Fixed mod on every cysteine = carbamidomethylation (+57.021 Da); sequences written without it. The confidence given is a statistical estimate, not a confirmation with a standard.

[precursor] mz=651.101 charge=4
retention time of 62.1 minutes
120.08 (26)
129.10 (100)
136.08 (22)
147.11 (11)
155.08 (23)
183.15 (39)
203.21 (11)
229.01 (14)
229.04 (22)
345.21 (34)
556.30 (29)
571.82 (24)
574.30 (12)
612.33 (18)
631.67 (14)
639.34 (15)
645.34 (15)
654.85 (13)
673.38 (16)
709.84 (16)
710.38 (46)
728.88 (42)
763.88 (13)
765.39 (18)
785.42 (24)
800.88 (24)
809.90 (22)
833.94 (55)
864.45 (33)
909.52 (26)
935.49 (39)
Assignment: KPNIEGAPGAPIGNTFQHVQSLPTK (0.90)
Modified residues: none
Calculated monoisotopic mass: 2600.3711 Da
Bond coverage: 10 of 24
Protein: Protein transport protein Sec31A (SEC31A, O94979)
Residues: 1081-1105
Species: Homo sapiens
Residues the ladder does not order: K1-G6, P8-G9, G13-Q17, H18-V19, Q20-L22, P23-T24
Annotated peaks: {"Imm-F": 120.08, "y1-18": 129.10, "y1": 147.11, "internal PG": 155.08, "y3": 345.21, "y15^3": 556.30, "b6": 639.34, "y6": 673.38, "b7": 710.38, "y13^2": 728.88, "y14^2": 785.42, "y15^2": 833.94, "b9": 864.45, "y8": 909.52, "b10": 935.49}

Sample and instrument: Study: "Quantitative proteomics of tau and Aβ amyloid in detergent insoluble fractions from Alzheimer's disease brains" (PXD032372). Species of origin: Homo sapiens. Sample conditions: material: frontal cortex; clinical group: Alzheimer's disease. Enzyme: Lys-N. Measured on Orbitrap Eclipse (HCD).